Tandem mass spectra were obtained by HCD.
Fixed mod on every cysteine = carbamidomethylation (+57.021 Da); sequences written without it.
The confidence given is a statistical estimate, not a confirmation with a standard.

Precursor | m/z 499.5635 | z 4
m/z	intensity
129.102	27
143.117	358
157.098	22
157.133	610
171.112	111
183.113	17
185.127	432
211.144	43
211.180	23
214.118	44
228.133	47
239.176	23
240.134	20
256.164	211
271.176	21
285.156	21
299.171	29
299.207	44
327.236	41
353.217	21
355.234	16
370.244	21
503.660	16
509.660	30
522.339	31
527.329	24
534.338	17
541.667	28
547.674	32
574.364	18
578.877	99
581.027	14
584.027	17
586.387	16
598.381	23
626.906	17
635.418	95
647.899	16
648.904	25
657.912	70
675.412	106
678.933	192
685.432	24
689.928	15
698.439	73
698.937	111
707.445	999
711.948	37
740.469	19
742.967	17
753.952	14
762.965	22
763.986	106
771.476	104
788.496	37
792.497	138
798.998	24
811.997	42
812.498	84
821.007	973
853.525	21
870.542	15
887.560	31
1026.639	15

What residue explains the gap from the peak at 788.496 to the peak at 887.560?
Measured gap 99.064 versus residue mass 99.068: a match to valine (V).

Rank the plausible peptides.
ALAVGGLGSIIRVLTARKTV (very strong, 99%)

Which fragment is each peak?
129.102	internal-VG-CO
143.117	internal-AV-CO
157.098	internal-VG
157.133	a2
171.112	internal-AV
185.127	b2
214.118	internal-VGG
228.133	internal-AVG
256.164	b3
285.156	internal-AVGG
327.236	a4
355.234	b4
509.660	y14+++
522.339	y9++
547.674	y16+++
574.364	y5
578.877	y10++
626.906	y11-NH3++
635.418	y11++
675.412	y6
678.933	y12++
698.439	y13-H2O++
698.937	y13-NH3++
707.445	y13++
763.986	y14++
771.476	y7-NH3
788.496	y7
792.497	y15++
811.997	y16-H2O++
812.498	y16-NH3++
821.007	y16++
870.542	y17++
887.560	y8
1026.639	y9-NH3

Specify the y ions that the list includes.
y5, y6, y7, y8, y9, y10, y11, y12, y13, y14, y15, y16 and y17.